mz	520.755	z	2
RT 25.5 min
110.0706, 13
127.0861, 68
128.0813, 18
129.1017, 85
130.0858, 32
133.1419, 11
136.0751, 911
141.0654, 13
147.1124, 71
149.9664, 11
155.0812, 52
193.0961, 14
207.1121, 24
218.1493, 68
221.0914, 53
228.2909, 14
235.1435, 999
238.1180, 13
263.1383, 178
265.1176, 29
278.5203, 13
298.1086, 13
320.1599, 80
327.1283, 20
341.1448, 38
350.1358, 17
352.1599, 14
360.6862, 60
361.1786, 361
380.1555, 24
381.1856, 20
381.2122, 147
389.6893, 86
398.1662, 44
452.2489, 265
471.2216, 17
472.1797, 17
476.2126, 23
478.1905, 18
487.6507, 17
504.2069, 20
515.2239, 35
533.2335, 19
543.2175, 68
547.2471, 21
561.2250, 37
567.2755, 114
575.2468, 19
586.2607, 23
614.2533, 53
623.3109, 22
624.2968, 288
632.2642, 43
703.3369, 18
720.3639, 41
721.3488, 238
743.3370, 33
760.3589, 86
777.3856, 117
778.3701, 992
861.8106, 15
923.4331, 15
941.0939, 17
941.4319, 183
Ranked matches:
- VYGPGN[+0.9840]AYAK (99%)
Modified residues: deamidation on N6
Elemental formula: C48H69N11O15
Calculated mass: 1039.4975 Da
Matched intensity: 83%
Bond coverage: 9 of 9
Species: Flavobacterium johnsoniae
Assigned peaks:
mz,ion
147.11,y1
218.15,y2
381.21,y3
452.25,y4
567.28,y5
624.30,y6
721.35,y7
361.18,y7^2
778.37,y8
389.69,y8^2
941.43,y9
471.22,y9^2
263.14,b2
320.16,b3
129.10,y1-H2O
130.09,y1-NH3
235.14,a2
127.09,int GP-CO
155.08,int GP
193.10,int YG-CO
221.09,int YG
327.13,int GPGN[+0.9840]
341.14,int PGN[+0.9840]A
350.14,int N[+0.9840]AY
504.21,int PGN[+0.9840]AY
575.25,int PGN[+0.9840]AYA
136.08,Imm-Y

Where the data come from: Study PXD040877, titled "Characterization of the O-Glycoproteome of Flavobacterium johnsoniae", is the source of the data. Sample organism: Flavobacterium johnsoniae UW101. Experimental condition: strain: UW101; extract: SDS-PAGE gel bands, trypsin digest. The digestion used trypsin. Instrument = Orbitrap Fusion Lumos.